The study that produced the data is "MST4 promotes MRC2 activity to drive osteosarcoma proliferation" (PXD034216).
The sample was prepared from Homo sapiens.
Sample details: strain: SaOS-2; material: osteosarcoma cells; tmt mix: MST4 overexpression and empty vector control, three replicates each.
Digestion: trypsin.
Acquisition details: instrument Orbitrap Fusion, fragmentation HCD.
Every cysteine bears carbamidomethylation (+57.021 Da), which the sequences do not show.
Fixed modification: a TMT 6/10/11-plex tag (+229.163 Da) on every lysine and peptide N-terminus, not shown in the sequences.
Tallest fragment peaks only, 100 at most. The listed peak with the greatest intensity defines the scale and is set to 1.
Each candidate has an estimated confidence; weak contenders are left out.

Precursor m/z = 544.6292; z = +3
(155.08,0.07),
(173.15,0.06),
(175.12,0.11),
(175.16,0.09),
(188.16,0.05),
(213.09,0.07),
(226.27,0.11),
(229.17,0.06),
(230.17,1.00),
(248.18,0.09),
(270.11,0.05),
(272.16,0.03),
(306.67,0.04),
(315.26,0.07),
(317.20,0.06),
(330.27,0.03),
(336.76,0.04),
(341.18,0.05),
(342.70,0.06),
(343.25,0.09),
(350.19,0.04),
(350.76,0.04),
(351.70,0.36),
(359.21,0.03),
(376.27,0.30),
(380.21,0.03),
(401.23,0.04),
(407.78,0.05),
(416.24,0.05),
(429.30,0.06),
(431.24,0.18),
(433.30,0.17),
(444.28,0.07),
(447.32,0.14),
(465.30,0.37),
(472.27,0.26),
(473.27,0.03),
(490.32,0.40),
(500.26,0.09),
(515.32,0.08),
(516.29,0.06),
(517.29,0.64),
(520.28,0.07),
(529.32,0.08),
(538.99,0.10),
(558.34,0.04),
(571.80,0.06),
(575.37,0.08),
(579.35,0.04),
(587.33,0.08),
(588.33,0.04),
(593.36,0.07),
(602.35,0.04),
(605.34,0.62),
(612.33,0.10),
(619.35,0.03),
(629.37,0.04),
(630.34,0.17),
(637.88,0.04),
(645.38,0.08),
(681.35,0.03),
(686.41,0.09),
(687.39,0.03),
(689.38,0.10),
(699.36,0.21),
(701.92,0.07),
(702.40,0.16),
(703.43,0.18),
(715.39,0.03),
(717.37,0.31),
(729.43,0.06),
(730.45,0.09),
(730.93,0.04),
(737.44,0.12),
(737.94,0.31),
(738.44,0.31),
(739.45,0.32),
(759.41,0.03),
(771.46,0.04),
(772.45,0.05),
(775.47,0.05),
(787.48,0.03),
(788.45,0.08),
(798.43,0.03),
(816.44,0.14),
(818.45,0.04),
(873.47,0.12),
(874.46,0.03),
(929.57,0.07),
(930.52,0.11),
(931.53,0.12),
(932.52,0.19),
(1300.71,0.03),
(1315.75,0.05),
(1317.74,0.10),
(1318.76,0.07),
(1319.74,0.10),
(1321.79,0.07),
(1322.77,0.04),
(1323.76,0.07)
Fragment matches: y1 +K at 376.27 | y2 +G at 433.30 | y3 +G at 490.32 | y4 +N[Deamidated] at 605.34 | y5 2+ +P at 351.70 | y6 +G at 759.41 | y6 2+ at 380.21 | b3 +GGG at 401.23 | b4 +A at 472.27 | b6 +AS at 630.34 | b7 +S at 717.37 | b8 +V at 816.44 | b9 +G at 873.47 | y4-H2O at 587.33 | y11-H2O 2+ at 571.80 | b6-H2O at 612.33 | b7-H2O at 699.36 | b8-H2O at 798.43 | a4 at 444.28 | a6 at 602.35 | a7 at 689.38 | a8 at 788.45 | internal GPN[Deamidated] at 270.11 | whole tag at 230.17
Candidate peptides:
1. GGGAASSVGGPN[Deamidated]GGK, probability 99%
PTMs: deamidation on N12
Theoretical neutral mass: 1630.8680 Da
Precursor error: -1.4 ppm
Bonds covered: 11 of 14
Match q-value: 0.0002
Protein: Atrophin-1 (ATN1, P54259)
Position in protein: 237-251
Taxon: Homo sapiens
Order not shown by the fragments: G1-G3, A5-S6